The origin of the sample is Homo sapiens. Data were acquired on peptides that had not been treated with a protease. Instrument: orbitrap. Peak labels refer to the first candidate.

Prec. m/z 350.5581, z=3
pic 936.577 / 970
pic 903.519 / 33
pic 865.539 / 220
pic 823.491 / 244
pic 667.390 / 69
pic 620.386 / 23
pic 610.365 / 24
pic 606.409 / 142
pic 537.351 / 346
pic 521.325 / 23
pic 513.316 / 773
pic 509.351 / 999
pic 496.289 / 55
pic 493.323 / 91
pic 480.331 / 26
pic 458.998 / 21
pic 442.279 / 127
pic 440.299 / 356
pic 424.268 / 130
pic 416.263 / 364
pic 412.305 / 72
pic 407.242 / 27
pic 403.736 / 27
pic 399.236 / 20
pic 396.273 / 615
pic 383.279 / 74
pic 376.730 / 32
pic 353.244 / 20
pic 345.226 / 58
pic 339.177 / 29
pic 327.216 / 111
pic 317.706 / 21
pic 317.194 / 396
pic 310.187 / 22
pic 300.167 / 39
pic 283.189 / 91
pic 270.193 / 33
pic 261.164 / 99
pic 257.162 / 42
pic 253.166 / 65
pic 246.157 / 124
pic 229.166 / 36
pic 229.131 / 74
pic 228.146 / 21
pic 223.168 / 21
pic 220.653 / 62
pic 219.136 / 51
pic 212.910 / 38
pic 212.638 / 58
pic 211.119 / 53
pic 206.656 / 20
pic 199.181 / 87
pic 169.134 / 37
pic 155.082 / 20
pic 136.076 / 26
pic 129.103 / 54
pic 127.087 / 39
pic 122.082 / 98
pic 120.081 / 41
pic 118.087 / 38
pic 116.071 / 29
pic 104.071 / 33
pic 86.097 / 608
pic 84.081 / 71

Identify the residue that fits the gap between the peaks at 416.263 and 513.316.
The difference is 97.053, which corresponds to proline (P), residue mass 97.053.

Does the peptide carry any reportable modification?
Negative.

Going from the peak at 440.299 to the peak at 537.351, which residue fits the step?
Observed difference: 97.052. Matching residue: proline (P). Residue mass: 97.053.

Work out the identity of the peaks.
86.097 (imm. L/I) | 127.087 (int GP-CO) | 155.082 (int GP) | 199.181 (a2) | 220.653 (b4^2) | 228.146 (y2-H2O) | 229.131 (y2-NH3) | 246.157 (y2) | 257.162 (y5^2) | 270.193 (int LR) | 300.167 (y3-NH3) | 317.194 (y3) | 317.706 (b6^2) | 327.216 (int LRG) | 383.279 (b3) | 399.236 (y4-NH3) | 403.736 (y8-NH3^2) | 412.305 (a4) | 416.263 (y4) | 424.268 (int LRGP) | 440.299 (b4) | 496.289 (y5-NH3) | 513.316 (y5) | 537.351 (b5) | 610.365 (y6) | 667.390 (y7) | 823.491 (y8) | 936.577 (y9)

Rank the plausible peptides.
LLRGPPVARA
Certainty: very high, 99%

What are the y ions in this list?
y2, y3, y4, y5, y6, y7, y8 and y9.